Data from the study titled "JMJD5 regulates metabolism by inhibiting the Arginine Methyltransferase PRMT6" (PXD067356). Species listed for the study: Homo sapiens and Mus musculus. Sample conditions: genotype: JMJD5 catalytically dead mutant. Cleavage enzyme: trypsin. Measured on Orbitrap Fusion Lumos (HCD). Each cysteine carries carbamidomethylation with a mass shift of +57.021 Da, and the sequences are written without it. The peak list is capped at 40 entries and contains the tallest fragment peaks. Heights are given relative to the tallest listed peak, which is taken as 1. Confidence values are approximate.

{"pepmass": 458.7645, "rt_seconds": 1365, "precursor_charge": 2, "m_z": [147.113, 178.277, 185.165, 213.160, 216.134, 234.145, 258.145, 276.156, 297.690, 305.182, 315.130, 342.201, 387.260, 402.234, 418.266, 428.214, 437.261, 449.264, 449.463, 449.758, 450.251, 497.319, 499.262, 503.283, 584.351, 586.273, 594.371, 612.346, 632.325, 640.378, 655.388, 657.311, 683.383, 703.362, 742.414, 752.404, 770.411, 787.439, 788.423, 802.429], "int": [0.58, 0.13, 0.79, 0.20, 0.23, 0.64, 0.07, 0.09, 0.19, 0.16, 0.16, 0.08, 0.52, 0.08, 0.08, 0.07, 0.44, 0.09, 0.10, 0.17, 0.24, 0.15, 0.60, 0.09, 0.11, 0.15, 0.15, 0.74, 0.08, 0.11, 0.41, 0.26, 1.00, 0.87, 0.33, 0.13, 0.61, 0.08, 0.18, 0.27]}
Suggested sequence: (carb)-VRAEIASK
How sure: 0.80
Other possibilities: another sequence or form (confidence 0.20)
Neutral mass: 915.514 Da
Explained peaks:
147.113: y1
216.134: y2-H2O
234.145: y2
305.182: y3
418.266: y4
449.758: p-H2O^2+
450.251: p-NH3^2+
499.262: b4
584.351: a5
612.346: b5
655.388: a6
683.383: b6
752.404: b7-H2O
770.411: b7